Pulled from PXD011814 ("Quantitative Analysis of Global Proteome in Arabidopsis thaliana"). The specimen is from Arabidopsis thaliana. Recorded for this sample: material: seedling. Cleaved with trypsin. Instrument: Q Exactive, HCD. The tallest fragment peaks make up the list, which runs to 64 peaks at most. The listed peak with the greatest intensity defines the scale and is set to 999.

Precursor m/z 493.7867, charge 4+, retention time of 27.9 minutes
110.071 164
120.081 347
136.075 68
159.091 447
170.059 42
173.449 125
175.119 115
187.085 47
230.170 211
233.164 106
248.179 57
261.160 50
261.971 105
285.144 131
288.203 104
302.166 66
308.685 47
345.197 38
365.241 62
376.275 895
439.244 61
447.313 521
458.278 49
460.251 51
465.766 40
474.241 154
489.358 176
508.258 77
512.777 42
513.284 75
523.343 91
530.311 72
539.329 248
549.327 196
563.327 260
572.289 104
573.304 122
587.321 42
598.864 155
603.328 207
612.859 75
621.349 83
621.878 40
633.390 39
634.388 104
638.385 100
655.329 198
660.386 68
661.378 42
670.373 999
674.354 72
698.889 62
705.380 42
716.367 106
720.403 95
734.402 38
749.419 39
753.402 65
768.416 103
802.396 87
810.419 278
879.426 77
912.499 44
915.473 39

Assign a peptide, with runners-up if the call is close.
(tmt)-DLDTVRPVVDWAK(tmt) 99%

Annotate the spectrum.
imm(W) (159.09) | cleaved tag (230.17) | y3-NH3++ (308.69) | b1 (345.20) | y1 (376.28) | y2 (447.31) | b2 (458.28) | b8++ (563.33) | b3 (573.30) | b9++ (612.86) | y3 (633.39) | b10++ (670.37) | b4 (674.35) | y11-NH3++ (749.42) | b6-NH3 (912.50)